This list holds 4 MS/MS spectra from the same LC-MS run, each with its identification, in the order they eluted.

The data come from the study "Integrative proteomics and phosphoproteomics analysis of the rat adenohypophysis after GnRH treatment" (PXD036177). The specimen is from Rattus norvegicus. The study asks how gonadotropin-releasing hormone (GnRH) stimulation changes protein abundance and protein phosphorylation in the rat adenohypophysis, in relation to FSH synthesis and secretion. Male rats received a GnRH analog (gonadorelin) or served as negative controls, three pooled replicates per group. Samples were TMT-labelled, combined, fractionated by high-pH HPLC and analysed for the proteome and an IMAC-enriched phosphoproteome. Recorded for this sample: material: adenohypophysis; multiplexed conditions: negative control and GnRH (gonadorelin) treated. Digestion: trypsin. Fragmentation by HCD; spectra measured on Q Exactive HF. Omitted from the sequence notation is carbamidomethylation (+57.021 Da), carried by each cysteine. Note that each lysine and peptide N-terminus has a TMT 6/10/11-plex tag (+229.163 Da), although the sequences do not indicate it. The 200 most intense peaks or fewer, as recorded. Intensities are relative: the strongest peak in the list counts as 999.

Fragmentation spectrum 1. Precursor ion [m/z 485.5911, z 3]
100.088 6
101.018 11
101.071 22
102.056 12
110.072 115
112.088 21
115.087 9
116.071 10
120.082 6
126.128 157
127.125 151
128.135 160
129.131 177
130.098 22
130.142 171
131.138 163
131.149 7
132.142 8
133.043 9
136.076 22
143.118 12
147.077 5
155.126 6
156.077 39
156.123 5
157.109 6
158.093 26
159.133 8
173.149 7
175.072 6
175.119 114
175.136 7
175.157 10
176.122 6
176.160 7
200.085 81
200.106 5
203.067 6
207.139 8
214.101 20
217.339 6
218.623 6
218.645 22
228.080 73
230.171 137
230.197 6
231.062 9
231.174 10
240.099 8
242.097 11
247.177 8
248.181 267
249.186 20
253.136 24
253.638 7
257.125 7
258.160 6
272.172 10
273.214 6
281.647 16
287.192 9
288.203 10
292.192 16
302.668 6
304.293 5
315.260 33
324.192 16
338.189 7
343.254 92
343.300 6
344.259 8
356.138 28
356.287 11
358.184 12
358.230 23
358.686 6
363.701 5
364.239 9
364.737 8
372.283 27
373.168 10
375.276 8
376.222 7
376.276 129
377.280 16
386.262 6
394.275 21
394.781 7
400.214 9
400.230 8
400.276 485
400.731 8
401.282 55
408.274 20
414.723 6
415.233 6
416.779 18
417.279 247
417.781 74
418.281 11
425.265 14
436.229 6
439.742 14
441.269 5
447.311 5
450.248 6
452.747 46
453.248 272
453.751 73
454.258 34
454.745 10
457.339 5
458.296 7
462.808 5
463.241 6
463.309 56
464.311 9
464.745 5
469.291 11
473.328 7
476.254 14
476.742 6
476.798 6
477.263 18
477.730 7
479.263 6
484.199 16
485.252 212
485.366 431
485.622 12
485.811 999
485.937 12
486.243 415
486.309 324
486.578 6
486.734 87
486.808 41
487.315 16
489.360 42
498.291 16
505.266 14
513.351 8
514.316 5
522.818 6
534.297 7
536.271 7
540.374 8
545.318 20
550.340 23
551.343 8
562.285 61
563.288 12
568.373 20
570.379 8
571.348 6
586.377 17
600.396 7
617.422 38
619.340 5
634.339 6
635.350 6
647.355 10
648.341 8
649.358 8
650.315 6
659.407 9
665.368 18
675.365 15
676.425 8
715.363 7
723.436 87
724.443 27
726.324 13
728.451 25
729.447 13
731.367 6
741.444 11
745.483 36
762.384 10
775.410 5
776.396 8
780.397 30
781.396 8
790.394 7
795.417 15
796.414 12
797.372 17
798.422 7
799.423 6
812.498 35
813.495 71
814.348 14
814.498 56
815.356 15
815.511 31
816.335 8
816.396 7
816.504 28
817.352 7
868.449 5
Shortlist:
  QM[Oxidation]GIDDSSK (prob. 90%)
Error: +1.8 ppm
Cleavages seen: 8 of 8
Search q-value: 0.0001
Taxon: Rattus norvegicus
Neutral mass: 1453.751 Da
Fragment annotation:
- y1, 376.28
- y2, 463.31
- y3, 550.34
- y4, 665.37
- y5, 780.40
- b1, 358.23
- b2, 505.27
- b3, 562.29
- b4, 675.37
- b5, 790.39
- y4-H2O, 647.36
- y4-NH3, 648.34
- y5-H2O, 762.38
- b2-CH4SO, 441.27
- b3-CH4SO, 498.29
- a2, 477.26
- a3, 534.30
- Q immonium, 101.07
- cleaved tag, 230.17
- tag reporter, 126.13
- tag reporter, 127.13
- tag reporter, 128.14
- tag reporter, 129.13
- tag reporter, 130.14
- tag reporter, 131.14
- tag reporter, 131.15
- tag reporter isotope, 132.14
- cleaved tag isotope, 231.17
- y1 isotope, 377.28
- y2 isotope, 464.31
- y3 isotope, 551.34
- b3 isotope, 563.29
- y5 isotope, 781.40

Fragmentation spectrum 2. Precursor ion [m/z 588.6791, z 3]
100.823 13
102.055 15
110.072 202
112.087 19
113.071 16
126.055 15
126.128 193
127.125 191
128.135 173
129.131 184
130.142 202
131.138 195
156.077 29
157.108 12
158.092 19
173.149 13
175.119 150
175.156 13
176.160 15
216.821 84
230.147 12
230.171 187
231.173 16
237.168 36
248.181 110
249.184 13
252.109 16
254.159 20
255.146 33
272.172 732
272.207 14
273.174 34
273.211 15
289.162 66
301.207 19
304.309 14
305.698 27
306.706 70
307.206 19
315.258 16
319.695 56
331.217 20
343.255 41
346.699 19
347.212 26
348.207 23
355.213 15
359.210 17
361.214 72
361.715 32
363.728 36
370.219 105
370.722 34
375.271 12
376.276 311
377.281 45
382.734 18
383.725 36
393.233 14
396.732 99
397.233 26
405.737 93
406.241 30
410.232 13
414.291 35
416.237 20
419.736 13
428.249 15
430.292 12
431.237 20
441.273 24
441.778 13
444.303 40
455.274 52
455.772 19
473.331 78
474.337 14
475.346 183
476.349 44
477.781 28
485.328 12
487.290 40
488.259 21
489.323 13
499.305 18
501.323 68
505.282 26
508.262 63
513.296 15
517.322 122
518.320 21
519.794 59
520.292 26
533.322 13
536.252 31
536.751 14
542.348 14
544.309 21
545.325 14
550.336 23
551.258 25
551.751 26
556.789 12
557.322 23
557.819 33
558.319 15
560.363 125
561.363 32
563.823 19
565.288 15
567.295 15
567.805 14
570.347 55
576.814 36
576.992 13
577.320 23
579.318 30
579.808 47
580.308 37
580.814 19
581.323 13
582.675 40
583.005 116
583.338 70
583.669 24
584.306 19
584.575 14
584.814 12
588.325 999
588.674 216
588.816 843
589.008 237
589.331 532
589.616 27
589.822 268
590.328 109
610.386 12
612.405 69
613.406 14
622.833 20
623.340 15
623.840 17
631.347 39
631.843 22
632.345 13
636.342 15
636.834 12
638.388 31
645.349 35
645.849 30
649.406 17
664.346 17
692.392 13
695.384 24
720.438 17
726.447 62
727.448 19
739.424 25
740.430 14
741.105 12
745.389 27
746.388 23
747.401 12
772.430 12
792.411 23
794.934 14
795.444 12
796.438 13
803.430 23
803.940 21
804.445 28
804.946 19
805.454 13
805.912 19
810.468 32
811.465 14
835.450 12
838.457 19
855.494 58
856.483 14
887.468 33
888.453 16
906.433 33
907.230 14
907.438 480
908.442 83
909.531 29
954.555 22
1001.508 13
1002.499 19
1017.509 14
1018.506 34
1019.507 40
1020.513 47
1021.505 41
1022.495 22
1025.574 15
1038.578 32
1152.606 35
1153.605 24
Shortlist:
  LASHTAVENHVK (prob. 99%)
Error: +3.3 ppm
Cleavages seen: 11 of 11
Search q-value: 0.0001
Taxon: Rattus norvegicus
Neutral mass: 1763.015 Da
Fragment annotation:
- y1, 376.28
- y2, 475.35
- y3, 612.41
- y3++, 306.71
- y4, 726.45
- y4++, 363.73
- y5, 855.49
- y5++, 428.25
- y6, 954.56
- y6++, 477.78
- y7++, 513.30
- y8++, 563.82
- b1, 343.26
- b2, 414.29
- b3, 501.32
- b4, 638.39
- b4++, 319.70
- b5, 739.42
- b5++, 370.22
- b6, 810.47
- b6++, 405.74
- b7, 909.53
- b7++, 455.27
- b8, 1038.58
- b8++, 519.79
- b9, 1152.61
- b9++, 576.81
- b10++, 645.35
- y4-NH3++, 355.21
- y5-NH3, 838.46
- y5-NH3++, 419.74
- b5-H2O++, 361.21
- b6-H2O++, 396.73
- b9-H2O++, 567.81
- b10-H2O++, 636.34
- b10-NH3++, 636.83
- a1, 315.26
- a3, 473.33
- a4, 610.39
- precursor-H2O+++, 582.68
- precursor-NH3+++, 583.01
- precursor+++, 588.67
- E immonium, 102.06
- H immonium, 110.07
- cleaved tag, 230.17
- tag reporter, 126.13
- tag reporter, 127.13
- tag reporter, 128.14
- tag reporter, 129.13
- tag reporter, 130.14
- tag reporter, 131.14
- cleaved tag isotope, 231.17
- y3++ isotope, 307.21
- b5-H2O++ isotope, 361.72
- b5++ isotope, 370.72
- y1 isotope, 377.28
- b6-H2O++ isotope, 397.23
- b6++ isotope, 406.24
- b7++ isotope, 455.77
- a3 isotope, 474.34
- y2 isotope, 476.35
- b8++ isotope, 520.29
- b9++ isotope, 577.32
- precursor-NH3+++ isotope, 583.34
- precursor-NH3+++ 2nd isotope, 583.67
- precursor+++ isotope, 589.01
- y3 isotope, 613.41
- b10++ isotope, 645.85
- y4 isotope, 727.45
- b5 isotope, 740.43
- b6 isotope, 811.47
- b9 isotope, 1153.61

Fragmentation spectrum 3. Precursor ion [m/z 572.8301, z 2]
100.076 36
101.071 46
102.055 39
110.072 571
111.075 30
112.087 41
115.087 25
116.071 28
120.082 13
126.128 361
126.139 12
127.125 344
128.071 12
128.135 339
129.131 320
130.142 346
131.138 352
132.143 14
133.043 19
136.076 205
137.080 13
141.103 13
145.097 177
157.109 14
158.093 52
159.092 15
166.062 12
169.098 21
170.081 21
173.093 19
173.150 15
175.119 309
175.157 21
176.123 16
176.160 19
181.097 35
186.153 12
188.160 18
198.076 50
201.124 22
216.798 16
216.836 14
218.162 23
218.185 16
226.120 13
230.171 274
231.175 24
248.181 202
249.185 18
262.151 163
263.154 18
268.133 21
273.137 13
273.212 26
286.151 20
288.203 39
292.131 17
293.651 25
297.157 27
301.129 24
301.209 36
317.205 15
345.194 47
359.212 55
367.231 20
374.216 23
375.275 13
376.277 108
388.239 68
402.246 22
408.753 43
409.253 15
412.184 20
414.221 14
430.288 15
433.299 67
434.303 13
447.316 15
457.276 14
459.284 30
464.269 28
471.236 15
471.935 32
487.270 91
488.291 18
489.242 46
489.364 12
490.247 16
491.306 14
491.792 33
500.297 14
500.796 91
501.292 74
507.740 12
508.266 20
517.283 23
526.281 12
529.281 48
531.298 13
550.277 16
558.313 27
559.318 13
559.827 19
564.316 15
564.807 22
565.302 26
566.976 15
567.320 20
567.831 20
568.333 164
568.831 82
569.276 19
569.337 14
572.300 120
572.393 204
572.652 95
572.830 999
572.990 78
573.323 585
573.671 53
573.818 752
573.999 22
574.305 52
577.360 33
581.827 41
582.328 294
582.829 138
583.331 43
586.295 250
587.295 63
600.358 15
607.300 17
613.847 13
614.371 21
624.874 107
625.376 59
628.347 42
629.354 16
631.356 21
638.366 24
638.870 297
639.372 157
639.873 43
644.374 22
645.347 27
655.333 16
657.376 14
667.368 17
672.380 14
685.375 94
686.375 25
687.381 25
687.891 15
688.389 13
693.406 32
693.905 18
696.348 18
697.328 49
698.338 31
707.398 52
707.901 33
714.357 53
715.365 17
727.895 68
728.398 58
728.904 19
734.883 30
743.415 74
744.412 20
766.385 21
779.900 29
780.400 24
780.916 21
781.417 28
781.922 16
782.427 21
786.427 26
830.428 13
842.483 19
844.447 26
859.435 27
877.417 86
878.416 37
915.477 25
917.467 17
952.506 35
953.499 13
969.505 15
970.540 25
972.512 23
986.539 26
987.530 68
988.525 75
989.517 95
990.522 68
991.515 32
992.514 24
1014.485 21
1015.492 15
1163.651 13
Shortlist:
  AAELEVQR (prob. 90%)
Error: +0.5 ppm
Cleavages seen: 6 of 7
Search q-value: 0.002
Taxon: Rattus norvegicus
Neutral mass: 1143.646 Da
Fragment annotation:
- y1, 175.12
- y3, 402.25
- y5, 644.37
- y7, 844.45
- b1, 301.21
- b4, 614.37
- b5, 743.42
- b6, 842.48
- b7, 970.54
- y1-H2O, 157.11
- y1-NH3, 158.09
- y2-NH3, 286.15
- y7-NH3++, 414.22
- a1, 273.21
- precursor-NH3++, 564.32
- precursor++, 572.83
- Q immonium, 101.07
- E immonium, 102.06
- R-NH3 immonium, 112.09
- cleaved tag, 230.17
- tag reporter, 126.13
- tag reporter, 127.13
- tag reporter, 128.14
- tag reporter, 129.13
- tag reporter, 130.14
- tag reporter, 131.14
- tag reporter isotope, 132.14
- y1 isotope, 176.12
- cleaved tag isotope, 231.18
- b5 isotope, 744.41

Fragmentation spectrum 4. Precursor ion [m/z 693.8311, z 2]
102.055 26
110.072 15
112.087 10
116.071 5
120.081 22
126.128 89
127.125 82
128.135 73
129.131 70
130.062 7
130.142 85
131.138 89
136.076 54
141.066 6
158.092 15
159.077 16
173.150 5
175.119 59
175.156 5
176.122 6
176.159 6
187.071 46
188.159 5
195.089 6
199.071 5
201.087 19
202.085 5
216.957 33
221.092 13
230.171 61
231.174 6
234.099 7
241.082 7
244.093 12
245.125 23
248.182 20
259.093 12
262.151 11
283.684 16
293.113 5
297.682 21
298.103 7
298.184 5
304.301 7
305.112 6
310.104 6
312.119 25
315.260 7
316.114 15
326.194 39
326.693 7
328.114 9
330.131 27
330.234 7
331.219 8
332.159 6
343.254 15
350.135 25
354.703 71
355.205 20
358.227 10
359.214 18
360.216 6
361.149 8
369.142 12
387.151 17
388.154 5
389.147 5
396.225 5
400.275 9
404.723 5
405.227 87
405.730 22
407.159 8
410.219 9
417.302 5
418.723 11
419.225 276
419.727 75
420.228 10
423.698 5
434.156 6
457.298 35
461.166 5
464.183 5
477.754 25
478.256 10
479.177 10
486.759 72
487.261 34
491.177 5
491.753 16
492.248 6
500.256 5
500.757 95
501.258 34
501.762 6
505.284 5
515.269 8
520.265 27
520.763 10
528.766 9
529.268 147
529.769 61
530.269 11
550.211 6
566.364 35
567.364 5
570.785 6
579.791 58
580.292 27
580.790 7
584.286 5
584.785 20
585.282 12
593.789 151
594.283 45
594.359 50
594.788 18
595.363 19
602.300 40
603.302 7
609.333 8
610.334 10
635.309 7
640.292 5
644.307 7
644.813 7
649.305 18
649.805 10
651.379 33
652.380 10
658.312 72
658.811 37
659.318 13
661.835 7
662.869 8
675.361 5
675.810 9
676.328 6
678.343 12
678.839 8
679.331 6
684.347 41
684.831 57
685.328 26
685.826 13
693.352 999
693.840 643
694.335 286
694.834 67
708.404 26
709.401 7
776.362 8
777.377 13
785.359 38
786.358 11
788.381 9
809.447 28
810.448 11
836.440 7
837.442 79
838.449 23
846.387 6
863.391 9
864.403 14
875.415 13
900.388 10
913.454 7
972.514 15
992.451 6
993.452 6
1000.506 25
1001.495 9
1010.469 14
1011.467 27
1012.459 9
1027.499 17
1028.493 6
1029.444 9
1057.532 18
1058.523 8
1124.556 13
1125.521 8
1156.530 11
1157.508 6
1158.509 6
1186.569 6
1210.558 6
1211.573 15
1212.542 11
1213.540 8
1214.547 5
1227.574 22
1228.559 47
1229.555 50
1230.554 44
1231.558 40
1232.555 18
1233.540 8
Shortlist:
  QEDWSYSSR (prob. 90%)
Error: +4.5 ppm
Cleavages seen: 7 of 8
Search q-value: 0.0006
Taxon: Rattus norvegicus
Neutral mass: 1385.648 Da
Fragment annotation:
- y1, 175.12
- y2, 262.15
- y6, 785.36
- y7, 900.39
- y8, 1029.44
- b1, 358.23
- b3, 602.30
- b4, 788.38
- b5, 875.42
- b7, 1125.52
- b8, 1212.54
- y1-NH3, 158.09
- y2-NH3, 245.13
- y3-NH3, 332.16
- b3-H2O, 584.29
- a1, 330.23
- precursor-H2O++, 684.83
- E immonium, 102.06
- R-NH3 immonium, 112.09
- Y immonium, 136.08
- cleaved tag, 230.17
- tag reporter, 126.13
- tag reporter, 127.13
- tag reporter, 128.14
- tag reporter, 129.13
- tag reporter, 130.14
- tag reporter, 131.14
- y1 isotope, 176.12
- cleaved tag isotope, 231.17
- b3 isotope, 603.30
- precursor-H2O++ isotope, 685.33
- precursor-H2O++ 2nd isotope, 685.83
- y6 isotope, 786.36
- b8 isotope, 1213.54
- b8 2nd isotope, 1214.55